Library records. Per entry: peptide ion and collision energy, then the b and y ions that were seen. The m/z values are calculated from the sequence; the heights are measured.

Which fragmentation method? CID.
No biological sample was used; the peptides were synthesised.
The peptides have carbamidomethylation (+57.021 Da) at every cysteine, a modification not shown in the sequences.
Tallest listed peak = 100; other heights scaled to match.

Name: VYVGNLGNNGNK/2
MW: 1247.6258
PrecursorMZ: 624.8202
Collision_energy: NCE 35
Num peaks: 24
261.1557 3 y2+
263.1390 41 b2+
302.1459 1 y6++
318.1772 6 y3+
362.2074 16 b3+
419.2289 6 b4+
432.2201 8 y4+
444.2201 3 y9++
493.7543 100 y10++
533.2719 20 b5+
546.2631 25 y5+
575.2860 22 y11++
603.2845 94 y6+
646.3559 21 b6+
703.3774 11 b7+
716.3686 22 y7+
817.4203 3 b8+
830.4115 18 y8+
887.4330 88 y9+
931.4632 6 b9+
986.5014 74 y10+
988.4847 10 b10+
1102.5276 11 b11+
1149.5647 1 y11+

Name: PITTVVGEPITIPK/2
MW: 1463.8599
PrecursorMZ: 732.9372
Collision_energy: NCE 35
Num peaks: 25
211.1441 1 b2+
244.1656 16 y2+
312.1918 7 b3+
357.2496 6 y3+
399.2420 1 y7++
413.2395 4 b4+
458.2973 3 y4+
477.2870 1 y9++
512.3079 29 b5+
571.3813 1 y5+
611.3763 29 b6+
627.8688 4 y12++
668.3978 26 b7+
668.4341 26 y6+
797.4404 28 b8+
797.4767 28 y7+
854.4982 64 y8+
894.4931 1 b9+
953.5666 100 y9+
1007.5771 7 b10+
1052.6350 8 y10+
1108.6249 6 b11+
1153.6827 9 y11+
1221.7089 27 b12+
1254.7303 18 y12+

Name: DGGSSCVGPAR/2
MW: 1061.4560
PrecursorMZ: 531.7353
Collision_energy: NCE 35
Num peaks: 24
173.0557 2 b2+
175.1190 7 y1+
230.0771 4 b3+
246.1561 2 y2+
317.1092 13 b4+
330.1683 1 y6++
343.2088 39 y3+
373.6843 5 y7++
400.2303 100 y4+
404.1412 5 b5+
417.2003 6 y8++
445.7111 12 y9++
474.2218 13 y10++
499.2987 50 y5+
564.1719 10 b6+
659.3293 21 y6+
663.2403 40 b7+
720.2617 21 b8+
746.3614 38 y7+
817.3145 12 b9+
833.3934 7 y8+
888.3516 6 b10+
890.4149 2 y9+
947.4363 1 y10+

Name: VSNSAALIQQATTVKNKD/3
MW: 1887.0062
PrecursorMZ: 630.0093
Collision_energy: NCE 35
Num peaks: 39
187.1077 2 b2+
262.1397 1 y2+
301.1506 1 b3+
302.1767 1 y5++
352.7005 1 y6++
376.1827 1 y3+
388.1827 3 b4+
403.2243 1 y7++
438.7429 1 y8++
459.2198 6 b5+
502.7722 2 y9++
504.2776 2 y4+
530.2569 2 b6+
566.8015 7 y10++
603.3461 1 y5+
623.3435 4 y11++
643.3409 1 b7+
679.8856 15 y12++
704.3937 1 y6+
715.4041 45 y13++
750.9227 23 y14++
756.4250 1 b8+
794.4387 34 y15++
805.4414 1 y7+
813.9441 1 b16++
851.4601 100 y16++
876.4785 1 y8+
877.9916 2 b17++
884.4836 1 b9+
894.9761 47 y17++
1004.5371 1 y9+
1012.5422 1 b10+
1083.5793 1 b11+
1132.5957 1 y10+
1184.6270 1 b12+
1245.6797 1 y11+
1285.6747 1 b13+
1429.8009 1 y13+
1512.8380 1 b15+

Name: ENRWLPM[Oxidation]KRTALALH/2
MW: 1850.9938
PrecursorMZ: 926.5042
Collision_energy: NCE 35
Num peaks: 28
269.1608 1 y2+
340.1979 1 y3+
400.1939 5 b3+
453.2820 2 y4+
455.2851 1 y8++
524.3191 3 y5+
536.2739 1 b8++
586.2732 2 b4+
614.3244 2 b9++
625.3668 4 y6+
633.8712 2 y11++
699.3573 7 b5+
700.3668 2 b11++
781.4679 5 y7+
796.4100 3 b6+
804.9614 5 y13++
848.9694 60 b14++
861.9828 100 y14++
909.5629 28 y8+
1056.5983 1 y9+
1071.5404 2 b8+
1153.6510 2 y10+
1227.6415 1 b9+
1266.7351 2 y11+
1328.6892 1 b10+
1399.7263 1 b11+
1452.8145 9 y12+
1512.8104 1 b12+

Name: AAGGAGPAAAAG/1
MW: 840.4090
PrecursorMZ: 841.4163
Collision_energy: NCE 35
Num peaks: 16
257.1244 1 b4+
289.1506 1 y4+
328.1616 1 b5+
360.1878 1 y5+
385.1830 1 b6+
457.2405 14 y6+
482.2358 8 b7+
514.2620 16 y7+
553.2729 20 b8+
585.2991 3 y8+
624.3100 55 b9+
642.3206 6 y9+
695.3471 88 b10+
699.3420 29 y10+
766.3842 100 b11+
770.3792 1 y11+

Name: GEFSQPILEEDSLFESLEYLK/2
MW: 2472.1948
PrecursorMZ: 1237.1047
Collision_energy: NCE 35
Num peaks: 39
421.1718 4 b4+
423.2602 5 y3+
549.2303 10 b5+
552.3028 6 y4+
614.8266 1 y10++
646.2831 1 b6+
665.3868 4 y5+
672.3401 1 y11++
736.8614 1 y12++
752.4189 15 y6+
759.3672 8 b7+
801.3827 1 y13++
857.9247 1 y14++
872.4512 13 b8+
881.4615 19 y7+
914.4667 1 y15++
962.9932 29 y16++
1001.4938 14 b9+
1027.0225 5 y17++
1028.5299 33 y8+
1070.5385 4 y18++
1130.5364 7 b10+
1141.6140 11 y9+
1144.0726 13 y19++
1208.5940 1 y20++
1228.6460 11 y10+
1245.5634 1 b11+
1332.5955 3 b12+
1343.6730 25 y11+
1445.6794 8 b13+
1472.7156 41 y12+
1592.7479 9 b14+
1601.7581 52 y13+
1714.8422 35 y14+
1721.7905 5 b15+
1808.8225 1 b16+
1827.9263 4 y15+
1921.9066 2 b17+
1924.9790 100 y16+